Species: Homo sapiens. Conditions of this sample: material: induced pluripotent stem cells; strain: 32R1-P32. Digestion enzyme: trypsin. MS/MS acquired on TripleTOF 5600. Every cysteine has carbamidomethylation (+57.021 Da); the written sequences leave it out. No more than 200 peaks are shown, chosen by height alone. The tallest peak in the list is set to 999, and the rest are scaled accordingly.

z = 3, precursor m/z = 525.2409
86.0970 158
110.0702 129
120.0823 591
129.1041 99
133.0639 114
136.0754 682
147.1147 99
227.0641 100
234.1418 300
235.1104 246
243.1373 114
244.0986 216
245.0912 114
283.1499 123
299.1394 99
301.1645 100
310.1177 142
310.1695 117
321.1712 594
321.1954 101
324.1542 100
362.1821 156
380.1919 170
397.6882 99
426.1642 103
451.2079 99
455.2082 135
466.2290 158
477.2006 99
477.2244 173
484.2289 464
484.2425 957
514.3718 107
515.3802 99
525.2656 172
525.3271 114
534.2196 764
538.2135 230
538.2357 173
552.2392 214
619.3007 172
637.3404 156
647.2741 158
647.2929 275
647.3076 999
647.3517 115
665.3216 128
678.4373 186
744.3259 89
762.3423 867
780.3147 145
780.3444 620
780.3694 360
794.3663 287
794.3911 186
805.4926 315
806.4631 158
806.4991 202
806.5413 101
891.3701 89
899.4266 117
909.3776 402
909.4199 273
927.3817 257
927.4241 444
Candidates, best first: {"EIHDGLDFYYSSK": "confident"}
Calculated mass: 1572.7096 Da | Matched intensity: 62% | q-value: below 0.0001 | Protein's organism: Homo sapiens | Observed mass: 1572.701 Da | Order not shown by the fragments: E1-I2, D4-G5
Peak annotations: 86.0970 (immonium L/I), 110.0702 (immonium H), 120.0823 (immonium F), 136.0754 (immonium Y), 147.1147 (y1), 234.1418 (y2), 243.1373 (b2), 321.1712 (y3), 324.1542 (y5++), 362.1821 (b3-H2O), 380.1919 (b3), 397.6882 (y6++), 426.1642 (internal-DFY), 455.2082 (y7++), 466.2290 (y4-H2O), 477.2006 (b4-H2O), 484.2425 (y4), 534.2196 (b5-H2O), 552.2392 (b5), 647.3076 (y5), 665.3216 (b6), 762.3423 (b7-H2O), 780.3444 (b7), 794.3663 (y6), 891.3701 (y7-H2O), 899.4266 (a8), 909.3776 (y7), 909.4199 (b8-H2O), 927.4241 (b8)